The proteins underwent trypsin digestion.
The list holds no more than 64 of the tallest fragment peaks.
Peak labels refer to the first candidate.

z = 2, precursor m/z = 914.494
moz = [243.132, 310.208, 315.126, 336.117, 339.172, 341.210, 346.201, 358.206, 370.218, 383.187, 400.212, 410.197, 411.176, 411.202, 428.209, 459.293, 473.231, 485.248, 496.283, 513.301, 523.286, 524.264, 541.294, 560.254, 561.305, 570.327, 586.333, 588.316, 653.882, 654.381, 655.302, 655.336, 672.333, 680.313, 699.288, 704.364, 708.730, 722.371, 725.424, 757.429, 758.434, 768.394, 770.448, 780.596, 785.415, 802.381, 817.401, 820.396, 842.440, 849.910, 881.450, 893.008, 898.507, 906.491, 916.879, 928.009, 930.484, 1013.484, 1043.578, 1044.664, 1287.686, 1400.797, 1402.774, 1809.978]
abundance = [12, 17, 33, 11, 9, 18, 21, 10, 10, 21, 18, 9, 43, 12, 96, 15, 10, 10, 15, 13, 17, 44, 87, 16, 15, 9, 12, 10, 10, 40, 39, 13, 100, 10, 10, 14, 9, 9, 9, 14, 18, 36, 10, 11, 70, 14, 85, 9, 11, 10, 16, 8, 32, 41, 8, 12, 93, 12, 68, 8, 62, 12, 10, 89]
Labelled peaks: 346.20 [y3 +QAK]; 459.29 [y4 +L]; 817.40 [y7 +NDE]; 930.48 [y8 +I]; 1043.58 [y9 +L]; 1287.69 [y11 +MI]; 1400.80 [y12 +I]; 757.43 [y13++ +I]; 315.13 [b3 +QAD]; 428.21 [b4 +I]; 541.29 [b5 +I]; 672.33 [b6 +M]; 785.42 [b7 +I]; 898.51 [b8 +L]; 570.33 [y5-H2O]; 410.20 [b4-H2O]; 523.29 [b5-H2O]; 524.26 [b5-NH3]; 655.30 [b6-NH3]; 768.39 [b7-NH3]; 513.30 [a5]; 243.13 [internal-EL]
Match: QADIIMILINDELQAK (prob. 99%)
Molecular formula: C80H138N20O26S | Matched intensity: 59% | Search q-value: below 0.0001